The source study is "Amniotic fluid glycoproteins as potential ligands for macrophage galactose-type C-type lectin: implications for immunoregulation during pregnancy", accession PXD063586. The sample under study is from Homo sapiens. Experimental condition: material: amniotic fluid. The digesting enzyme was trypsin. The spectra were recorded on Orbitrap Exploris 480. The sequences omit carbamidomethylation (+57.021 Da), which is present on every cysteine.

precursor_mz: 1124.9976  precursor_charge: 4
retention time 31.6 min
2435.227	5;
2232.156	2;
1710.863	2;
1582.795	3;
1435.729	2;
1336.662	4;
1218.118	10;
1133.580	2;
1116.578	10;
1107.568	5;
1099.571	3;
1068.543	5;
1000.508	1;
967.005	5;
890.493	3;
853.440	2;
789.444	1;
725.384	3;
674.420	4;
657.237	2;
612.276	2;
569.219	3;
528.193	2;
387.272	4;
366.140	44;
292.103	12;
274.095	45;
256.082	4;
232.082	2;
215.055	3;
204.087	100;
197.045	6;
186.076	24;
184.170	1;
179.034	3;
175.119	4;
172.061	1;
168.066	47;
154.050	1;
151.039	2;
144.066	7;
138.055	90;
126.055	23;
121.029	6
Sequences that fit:
- LDAPTNLQFVNETDSTVLVR, glycosylated (about 2264 Da of glycan, composition uncertain), taking the precursor as the M+1 isotope peak (good)
Precursor neutral mass: 4495.961 Da
Annotation:
| m/z | ion |
|---|---|
| 175.119 | y1 +R |
| 387.272 | y3 +LV |
| 674.420 | y6 +STV |
| 789.444 | y7 +D |
| 890.493 | y8 +T |
| 1133.580 | y10 +NE |
| 967.005 | y17^2+ |
| 725.384 | b7 |
| 853.440 | b8 +Q |
| 1000.508 | b9 +F |
| 1099.571 | b10 +V |
| 138.055 | HexNAc fragment |
| 144.066 | HexNAc fragment |
| 168.066 | HexNAc-2H2O |
| 186.076 | HexNAc-H2O |
| 204.087 | HexNAc |
| 366.140 | HexHexNAc |
| 528.193 | Hex2HexNAc |
| 1116.578 | Y0^2+ |
| 1218.118 | Y1^2+ |
| 2232.156 | Y0 |
| 2435.227 | Y1 |